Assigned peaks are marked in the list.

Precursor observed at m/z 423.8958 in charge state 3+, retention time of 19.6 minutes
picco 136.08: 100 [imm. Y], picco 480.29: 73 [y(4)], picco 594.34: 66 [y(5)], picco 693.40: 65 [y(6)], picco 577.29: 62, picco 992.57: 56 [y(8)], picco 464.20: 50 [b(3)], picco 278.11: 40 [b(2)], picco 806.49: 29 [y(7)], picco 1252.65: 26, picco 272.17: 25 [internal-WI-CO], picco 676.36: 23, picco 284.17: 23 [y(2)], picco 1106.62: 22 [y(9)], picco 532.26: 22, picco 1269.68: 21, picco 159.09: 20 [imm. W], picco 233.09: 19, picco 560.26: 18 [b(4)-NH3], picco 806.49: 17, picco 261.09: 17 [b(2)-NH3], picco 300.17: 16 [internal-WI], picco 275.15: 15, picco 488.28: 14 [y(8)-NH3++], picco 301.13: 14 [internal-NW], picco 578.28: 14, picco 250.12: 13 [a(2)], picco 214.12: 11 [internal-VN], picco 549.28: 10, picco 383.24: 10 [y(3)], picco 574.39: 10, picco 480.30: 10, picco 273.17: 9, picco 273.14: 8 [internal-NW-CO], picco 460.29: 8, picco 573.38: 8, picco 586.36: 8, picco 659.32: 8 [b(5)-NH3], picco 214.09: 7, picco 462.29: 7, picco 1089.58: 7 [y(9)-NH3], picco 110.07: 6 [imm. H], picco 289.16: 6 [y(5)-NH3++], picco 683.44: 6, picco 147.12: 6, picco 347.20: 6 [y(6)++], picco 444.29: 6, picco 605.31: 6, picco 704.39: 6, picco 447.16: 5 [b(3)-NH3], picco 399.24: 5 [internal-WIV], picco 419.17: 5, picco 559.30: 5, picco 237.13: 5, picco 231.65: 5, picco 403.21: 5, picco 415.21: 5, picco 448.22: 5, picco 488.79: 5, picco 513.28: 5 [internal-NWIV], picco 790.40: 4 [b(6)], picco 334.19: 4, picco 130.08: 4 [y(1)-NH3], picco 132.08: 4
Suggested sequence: YNWIVNPVHK
Probability: 99%
Also possible: none close
Modified residues: none; Formula: C61H88N16O14; Calculated mass: 1268.6666 Da; Precursor mass error: -0.8 ppm; Explained intensity: 67%; Bonds covered: 8 of 9; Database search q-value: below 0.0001; Observed mass: 1268.666 Da

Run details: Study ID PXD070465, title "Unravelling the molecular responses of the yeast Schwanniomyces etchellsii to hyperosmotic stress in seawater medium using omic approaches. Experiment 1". Recorded for this sample: organism: Schwanniomyces etchellsii; strain: CECT 11406; material: yeast cells. Enzyme: trypsin. The instrument in this experiment was TripleTOF 6600+.